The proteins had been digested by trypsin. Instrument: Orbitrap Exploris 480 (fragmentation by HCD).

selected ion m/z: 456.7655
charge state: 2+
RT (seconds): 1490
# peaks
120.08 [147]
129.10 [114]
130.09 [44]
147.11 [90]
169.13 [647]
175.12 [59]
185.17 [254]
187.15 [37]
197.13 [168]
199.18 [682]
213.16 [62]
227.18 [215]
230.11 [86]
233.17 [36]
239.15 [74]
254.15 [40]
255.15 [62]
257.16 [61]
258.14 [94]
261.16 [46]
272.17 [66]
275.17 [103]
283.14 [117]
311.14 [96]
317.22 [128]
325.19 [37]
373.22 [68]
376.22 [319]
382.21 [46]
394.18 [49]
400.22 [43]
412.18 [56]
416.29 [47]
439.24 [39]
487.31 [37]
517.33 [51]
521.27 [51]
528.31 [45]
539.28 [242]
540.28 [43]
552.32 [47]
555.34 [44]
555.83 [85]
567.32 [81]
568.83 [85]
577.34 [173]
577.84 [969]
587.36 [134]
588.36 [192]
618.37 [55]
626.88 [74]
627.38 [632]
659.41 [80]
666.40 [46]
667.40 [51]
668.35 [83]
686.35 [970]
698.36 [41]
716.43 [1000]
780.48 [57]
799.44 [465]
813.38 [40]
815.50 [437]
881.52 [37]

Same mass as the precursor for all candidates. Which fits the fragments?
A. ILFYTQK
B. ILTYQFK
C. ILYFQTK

A: ILFYTQK. The b and y ion matches total 8 for A, 5 for B and 6 for C.

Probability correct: 99%
Fragment matches:
120.08,imm. F
129.10,y1-H2O
130.09,y1-NH3
147.11,y1
199.18,a2
227.18,b2
257.16,y2-H2O
258.14,y2-NH3
275.17,y2
376.22,y3
400.22,y6++
521.27,y4-H2O
539.28,y4
668.35,y5-H2O
686.35,y5
799.44,y6